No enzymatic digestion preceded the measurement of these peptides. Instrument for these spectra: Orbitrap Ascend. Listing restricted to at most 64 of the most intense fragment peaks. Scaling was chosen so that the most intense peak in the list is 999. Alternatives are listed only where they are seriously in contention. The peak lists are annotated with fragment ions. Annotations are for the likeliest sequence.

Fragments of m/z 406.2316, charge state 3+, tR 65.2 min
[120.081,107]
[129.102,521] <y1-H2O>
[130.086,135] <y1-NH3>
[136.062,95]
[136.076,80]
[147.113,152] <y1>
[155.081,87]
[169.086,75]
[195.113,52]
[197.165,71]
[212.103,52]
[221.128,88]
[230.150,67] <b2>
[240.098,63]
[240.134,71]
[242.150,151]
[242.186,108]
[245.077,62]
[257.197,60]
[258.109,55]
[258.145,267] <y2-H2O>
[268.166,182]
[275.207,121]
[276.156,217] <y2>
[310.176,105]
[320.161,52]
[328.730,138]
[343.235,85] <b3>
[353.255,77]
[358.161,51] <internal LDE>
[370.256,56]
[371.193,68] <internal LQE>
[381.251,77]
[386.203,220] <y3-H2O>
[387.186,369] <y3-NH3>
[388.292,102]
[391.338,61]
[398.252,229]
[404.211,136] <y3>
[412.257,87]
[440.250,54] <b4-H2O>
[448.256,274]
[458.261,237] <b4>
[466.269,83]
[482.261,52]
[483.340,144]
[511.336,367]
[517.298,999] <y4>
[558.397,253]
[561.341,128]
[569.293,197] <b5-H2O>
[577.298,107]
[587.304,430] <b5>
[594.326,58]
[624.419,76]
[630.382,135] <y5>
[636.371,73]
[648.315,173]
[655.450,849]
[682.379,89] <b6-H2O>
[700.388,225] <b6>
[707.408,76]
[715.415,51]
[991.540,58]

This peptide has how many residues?
The peptide has 10 residues.

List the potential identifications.
KTLDEILQEK
Probability: 0.99
Probably co-isolated: KTFALPGIIKK/3 at m/z 405.93, with 275.207 is y2, 388.292 is y3, 448.256 is b4, 558.397 is y5, 561.341 is b5, 655.450 is y6, 715.415 is b7